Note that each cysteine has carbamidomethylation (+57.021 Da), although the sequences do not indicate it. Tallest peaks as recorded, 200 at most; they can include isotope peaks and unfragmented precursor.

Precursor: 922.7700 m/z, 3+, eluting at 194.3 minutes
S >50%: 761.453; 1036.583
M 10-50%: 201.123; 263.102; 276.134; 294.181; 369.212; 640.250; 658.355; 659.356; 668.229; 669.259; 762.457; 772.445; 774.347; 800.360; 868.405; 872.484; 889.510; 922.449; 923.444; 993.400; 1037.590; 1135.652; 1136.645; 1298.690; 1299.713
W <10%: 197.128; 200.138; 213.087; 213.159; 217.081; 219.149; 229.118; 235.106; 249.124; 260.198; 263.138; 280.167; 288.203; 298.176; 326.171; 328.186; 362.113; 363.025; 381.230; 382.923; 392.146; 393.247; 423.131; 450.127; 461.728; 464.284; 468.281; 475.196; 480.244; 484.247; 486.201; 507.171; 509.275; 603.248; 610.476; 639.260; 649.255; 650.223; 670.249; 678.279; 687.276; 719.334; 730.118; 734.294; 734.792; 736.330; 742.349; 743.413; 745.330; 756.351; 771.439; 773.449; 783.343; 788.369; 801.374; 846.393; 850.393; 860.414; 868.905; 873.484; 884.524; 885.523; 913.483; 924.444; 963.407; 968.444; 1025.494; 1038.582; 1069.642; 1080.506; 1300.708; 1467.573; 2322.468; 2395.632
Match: FDCSSAPDICSNLYVFQPSLAVFK with an M+1 precursor
Confidence: highly likely, 90%
Formula: C125H185N29O38S2
Bond coverage: 12 of 23
Source protein: DnaJ homolog subfamily C member 10 (DNAJC10, Q8IXB1)
Location: 401-424
Species: Homo sapiens
Peak labels:
197.128 → y3++
201.123 → int(SL)
213.087 → int(PD)
229.118 → int(DI)
235.106 → a2
263.102 → b2
263.138 → int(YV)
276.134 → int(FQ)
280.167 → int(PSL-H2O)
294.181 → y2
298.176 → int(PSL)
326.171 → int(PDI)
362.113 → int(CSN)
369.212 → int(PSLA)
381.230 → y7++
393.247 → y3
423.131 → b3
450.127 → int(DCSS)
464.284 → y4
468.281 → int(PSLAV)
475.196 → int(ICSN)
486.201 → int(PDIC)
650.223 → b6-H2O
668.229 → b6
687.276 → int(PDICSN)
761.453 → y7
762.457 → y7 iso1
872.484 → y8-NH3
873.484 → y8-NH3 iso1
889.510 → y8
993.400 → b9
1036.583 → y9
1037.590 → y9 iso1
1135.652 → y10
1298.690 → y11
1467.573 → b13

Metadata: The sample under study is from Homo sapiens. Proteins were proteolysed with trypsin. Peptide fragmentation: HCD.